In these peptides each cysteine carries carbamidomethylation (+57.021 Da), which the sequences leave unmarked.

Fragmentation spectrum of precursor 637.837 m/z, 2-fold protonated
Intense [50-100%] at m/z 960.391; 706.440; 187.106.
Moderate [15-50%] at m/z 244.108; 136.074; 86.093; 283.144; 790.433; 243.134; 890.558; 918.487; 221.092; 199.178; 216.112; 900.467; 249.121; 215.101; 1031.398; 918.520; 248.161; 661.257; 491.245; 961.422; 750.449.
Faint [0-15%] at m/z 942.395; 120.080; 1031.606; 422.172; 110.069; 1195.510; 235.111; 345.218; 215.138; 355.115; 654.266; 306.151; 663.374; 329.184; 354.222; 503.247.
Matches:
1. GWLQSLVQDTK - 99%
Mods: none
Theoretical neutral mass: 1273.6667 Da
Explained intensity: 19%
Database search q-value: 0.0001
Taxon: Homo sapiens
Stretches of unproven order: G1-W2, S5-V7, Q8-D9, T10-K11
Peak assignments: y2 at 248.161, y4 at 491.245, y7 at 790.433, y8 at 918.487, b2 at 244.108, y8-H2O at 900.467, a2 at 216.112

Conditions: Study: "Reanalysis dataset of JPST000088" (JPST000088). Sample species: Homo sapiens. The protease here was trypsin. Measured on TripleTOF 5600.